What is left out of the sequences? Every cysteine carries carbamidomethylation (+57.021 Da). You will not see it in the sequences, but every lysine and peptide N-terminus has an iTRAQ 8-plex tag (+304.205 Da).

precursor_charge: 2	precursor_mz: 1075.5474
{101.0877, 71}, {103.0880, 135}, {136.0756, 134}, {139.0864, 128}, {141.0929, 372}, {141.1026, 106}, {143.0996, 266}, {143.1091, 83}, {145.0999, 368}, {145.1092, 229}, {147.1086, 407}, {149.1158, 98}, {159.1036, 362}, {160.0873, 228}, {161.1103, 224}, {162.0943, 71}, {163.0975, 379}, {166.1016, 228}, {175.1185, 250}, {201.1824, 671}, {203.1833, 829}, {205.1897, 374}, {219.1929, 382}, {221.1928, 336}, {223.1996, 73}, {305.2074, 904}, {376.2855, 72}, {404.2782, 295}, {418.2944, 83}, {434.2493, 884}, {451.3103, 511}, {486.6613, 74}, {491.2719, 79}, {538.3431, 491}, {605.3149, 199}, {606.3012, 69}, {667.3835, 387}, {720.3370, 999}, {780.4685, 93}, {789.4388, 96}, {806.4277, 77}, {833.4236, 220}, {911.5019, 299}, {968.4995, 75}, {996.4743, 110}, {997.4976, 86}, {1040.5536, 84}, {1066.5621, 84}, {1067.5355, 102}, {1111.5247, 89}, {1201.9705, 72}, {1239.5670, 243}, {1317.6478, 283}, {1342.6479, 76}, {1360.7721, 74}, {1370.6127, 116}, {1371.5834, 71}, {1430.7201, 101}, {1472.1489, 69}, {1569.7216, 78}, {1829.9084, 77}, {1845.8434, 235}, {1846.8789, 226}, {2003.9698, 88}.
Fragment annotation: [(451.3103, "y1"), (538.3431, "y2"), (667.3835, "y3"), (780.4685, "y4"), (911.5019, "y5"), (1040.5536, "y6"), (1317.6478, "y8"), (1430.7201, "y9"), (434.2493, "b1"), (491.2719, "b2"), (605.3149, "b3"), (720.3370, "b4"), (833.4236, "b5"), (996.4743, "b6"), (1239.5670, "b8"), (1370.6127, "b9"), (136.0756, "Imm-Y"), (305.2074, "tag ion")]
Peptide call: EGNDLYNEMIESK
How sure: 99%
Molecular formula: C78[13C]14H148N22[15N]2O32S
Theoretical neutral mass: 2149.0823 Da
Precursor mass error: -0.9 ppm
Intensity explained: 41%
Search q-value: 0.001
Source protein: ATP synthase subunit beta (atpD, B0JFM7)
Residues: 197-209
Species: Microcystis aeruginosa
Precursor neutral mass: 2149.080 Da

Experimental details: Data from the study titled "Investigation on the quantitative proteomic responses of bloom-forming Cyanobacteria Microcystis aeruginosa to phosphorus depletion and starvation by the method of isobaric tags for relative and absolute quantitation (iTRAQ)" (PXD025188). Species of origin: Microcystis aeruginosa. Sample conditions: strain: FACHB-905; material: cells; medium: BG-11 with varied phosphorus; time: 7 days; mixed conditions: phosphorus 5.4 mg/L (2 replicates), 0.054 mg/L (3 replicates), 0 mg/L (3 replicates); fraction: SCX fraction 10. Proteins were digested with trypsin. Acquisition details: instrument Q Exactive HF, fragmentation HCD.